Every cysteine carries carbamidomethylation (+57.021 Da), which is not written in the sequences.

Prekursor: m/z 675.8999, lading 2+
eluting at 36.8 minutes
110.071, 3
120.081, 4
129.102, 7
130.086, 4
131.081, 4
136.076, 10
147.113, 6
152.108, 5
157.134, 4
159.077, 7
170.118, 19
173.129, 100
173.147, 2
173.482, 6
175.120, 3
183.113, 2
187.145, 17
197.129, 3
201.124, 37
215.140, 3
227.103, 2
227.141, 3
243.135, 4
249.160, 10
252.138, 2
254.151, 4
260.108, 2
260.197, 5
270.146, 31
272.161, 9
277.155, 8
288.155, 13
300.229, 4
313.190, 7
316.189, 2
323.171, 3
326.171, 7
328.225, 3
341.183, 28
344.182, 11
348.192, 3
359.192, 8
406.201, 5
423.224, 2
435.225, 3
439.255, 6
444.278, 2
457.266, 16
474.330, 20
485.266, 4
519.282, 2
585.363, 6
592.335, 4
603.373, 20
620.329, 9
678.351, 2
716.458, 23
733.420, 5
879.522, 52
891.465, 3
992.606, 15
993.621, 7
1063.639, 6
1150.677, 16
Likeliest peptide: SLSAIYLEK(+86.04)LK (prob. 90%)
Mods: hydroxyisobutyrylation on K9 | Elemental formula: C63H107N13O19 | Error: +3.4 ppm | Share of listed intensity explained: 82% | Backbone bonds with an ion: 9 of 10 | Neutral mass: 1349.785 Da
Annotation: 173.129 [a2], 879.522 [y6], 201.124 [b2], 270.146 [b3-18], 341.183 [b4-18], 716.458 [y5], 474.330 [y3], 603.373 [y4], 457.266 [LEK(+86.04) internal], 1150.677 [y9], 992.606 [y7], 288.155 [b3], 344.182 [EK(+86.04) internal], 136.076 [imm(Y)], 249.160 [IY-28 internal], 620.329 [YLEK(+86.04) internal], 272.161 [LSA internal], 277.155 [IY internal], 359.192 [b4], 129.102 [y1-18], 159.077 [SA internal], 326.171 [EK(+86.04)-18 internal], 585.363 [y4-18], 147.113 [y1], 439.255 [LEK(+86.04)-18 internal], 1063.639 [y8], 260.197 [y2], 406.201 [YLE internal], 300.229 [K(+86.04)L-28 internal], 130.086 [y1-17], 131.081 [SA-28 internal], 243.135 [LE internal], 254.151 [LSA-18 internal], 435.225 [SAIY internal], 328.225 [K(+86.04)L internal], 215.140 [LE-28 internal], 348.192 [AIY internal], 316.189 [EK(+86.04)-28 internal], 519.282 [IYLE internal], 183.113 [b2-18]

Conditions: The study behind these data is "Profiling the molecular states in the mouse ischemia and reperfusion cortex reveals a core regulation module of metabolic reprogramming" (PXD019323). Sample source (organism): Mus musculus. Cleavage enzyme: trypsin. Instrument: Q Exactive Plus; fragmentation: HCD.